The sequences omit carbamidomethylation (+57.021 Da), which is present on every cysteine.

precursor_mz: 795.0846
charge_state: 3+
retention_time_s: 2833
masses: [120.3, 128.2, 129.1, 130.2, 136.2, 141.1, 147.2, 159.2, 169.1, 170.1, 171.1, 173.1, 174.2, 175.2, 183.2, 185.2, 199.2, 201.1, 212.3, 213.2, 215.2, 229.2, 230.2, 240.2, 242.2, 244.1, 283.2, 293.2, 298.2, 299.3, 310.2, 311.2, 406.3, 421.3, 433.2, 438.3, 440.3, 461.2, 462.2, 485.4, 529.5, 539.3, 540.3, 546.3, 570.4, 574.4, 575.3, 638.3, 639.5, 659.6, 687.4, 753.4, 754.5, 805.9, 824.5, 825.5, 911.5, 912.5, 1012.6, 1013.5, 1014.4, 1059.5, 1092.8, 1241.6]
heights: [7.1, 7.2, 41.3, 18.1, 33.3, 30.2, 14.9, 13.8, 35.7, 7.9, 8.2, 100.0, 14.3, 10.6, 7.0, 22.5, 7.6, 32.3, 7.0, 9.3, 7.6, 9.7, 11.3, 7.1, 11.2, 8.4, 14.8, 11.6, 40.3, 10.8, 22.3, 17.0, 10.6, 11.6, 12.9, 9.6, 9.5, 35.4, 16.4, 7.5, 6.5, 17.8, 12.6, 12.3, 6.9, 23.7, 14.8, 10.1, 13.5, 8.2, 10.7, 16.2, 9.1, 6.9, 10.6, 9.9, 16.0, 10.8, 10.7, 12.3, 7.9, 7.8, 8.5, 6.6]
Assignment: unassigned
Observed mass: 2382.232 Da

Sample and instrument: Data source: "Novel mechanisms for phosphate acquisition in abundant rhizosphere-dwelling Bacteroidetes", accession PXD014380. Sample source (organism): Flavobacterium sp. 316. Sample conditions: strain: DSM2064 (UW101); treatment: phosphate replete; dose: 1.4 mM KH2PO4; medium: Minimal A medium with glucose. The peptides come from proteins digested with trypsin. These spectra were measured on Orbitrap Fusion ETD. Fragment masses are of low resolution, good to about 0.5 m/z.